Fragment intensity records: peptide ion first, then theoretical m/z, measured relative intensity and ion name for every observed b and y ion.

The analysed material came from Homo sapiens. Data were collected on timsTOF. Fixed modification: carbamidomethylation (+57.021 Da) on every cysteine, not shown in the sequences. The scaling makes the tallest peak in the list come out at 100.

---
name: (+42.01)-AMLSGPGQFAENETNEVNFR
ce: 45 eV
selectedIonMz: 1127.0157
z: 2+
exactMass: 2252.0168
MZ: [322.187,436.230,535.299,664.341,778.384,784.366,879.432,931.434,1002.471,1008.474,1122.517,1131.514,1251.560]
I: [47,100,68,65,66,31,45,32,34,31,92,46,26]
label: ["y(2)","y(3)","y(4)","y(5)","y(6)","b(8)","y(7)","b(9)","b(10)","y(8)","y(9)","b(11)","y(10)"]

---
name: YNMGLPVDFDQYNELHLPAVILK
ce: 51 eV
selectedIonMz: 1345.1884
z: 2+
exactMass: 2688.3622
MZ: [472.349,579.260,640.439,775.381,890.408,890.582,1537.874]
I: [92,53,100,53,58,86,53]
label: ["y(4)","b(5)","y(6)","b(7)","b(8)","y(8)","y(13)"]

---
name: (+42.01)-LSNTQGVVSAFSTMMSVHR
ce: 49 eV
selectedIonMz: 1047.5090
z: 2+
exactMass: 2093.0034
MZ: [357.177,458.225,498.278,586.283,629.319,643.305,742.373,841.441,861.407,948.439,1095.507,1166.545,1253.577,1352.645,1451.713,1508.735,1636.793]
I: [73,100,37,70,31,77,90,43,42,38,38,26,35,37,54,38,45]
label: ["b(3)","b(4)","y(4)","b(5)","y(5)","b(6)","b(7)","b(8)","y(7)","y(8)","y(9)","y(10)","y(11)","y(12)","y(13)","y(14)","y(15)"]

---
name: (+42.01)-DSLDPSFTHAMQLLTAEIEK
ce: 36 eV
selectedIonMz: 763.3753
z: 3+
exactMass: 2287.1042
MZ: [245.077,358.161,389.239,473.188,522.800,570.241,622.766,686.796,690.367,692.369,742.893,803.451,859.943,908.469,916.535,965.983,1022.525,1175.634,1246.671]
I: [38,69,88,69,69,11,50,56,34,42,54,39,56,51,81,100,32,30,17]
label: ["b(2)","b(3)","y(3)","b(4)","y(9)(2+)","b(5)","b(11)(2+)","b(12)(2+)","y(6)","y(12)(2+)","y(13)(2+)","y(7)","y(15)(2+)","y(16)(2+)","y(8)","y(17)(2+)","y(18)(2+)","y(10)","y(11)"]

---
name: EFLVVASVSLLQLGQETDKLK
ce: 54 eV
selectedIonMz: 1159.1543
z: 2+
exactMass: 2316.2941
MZ: [260.197,390.202,489.271,604.366,659.376,845.477,918.489,932.509,1031.573,1159.632,1272.716]
I: [62,85,100,45,32,55,22,35,61,62,38]
label: ["y(2)","b(3)","b(4)","y(5)","b(6)","b(8)","y(8)","b(9)","y(9)","y(10)","y(11)"]

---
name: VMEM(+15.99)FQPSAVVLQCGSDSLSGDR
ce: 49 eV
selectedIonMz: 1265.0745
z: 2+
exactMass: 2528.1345
MZ: [434.199,507.194,634.315,654.263,749.342,782.321,879.374,893.396,1037.443,1053.427,1136.511,1181.485,1235.580,1294.569,1348.664,1393.638,1476.723,1492.706]
I: [57,94,43,78,100,100,58,74,71,65,90,63,56,51,47,56,62,72]
label: ["y(4)","b(4)","y(6)","b(5)","y(7)","b(6)","b(7)","y(9)","b(9)","y(10)","b(10)","y(11)","b(11)","y(12)","b(12)","y(13)","b(13)","y(14)"]

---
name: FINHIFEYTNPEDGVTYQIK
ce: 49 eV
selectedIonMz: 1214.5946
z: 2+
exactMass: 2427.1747
MZ: [388.255,512.262,625.346,808.456,901.457]
I: [69,77,40,29,100]
label: ["y(3)","b(4)","b(5)","y(7)","b(7)"]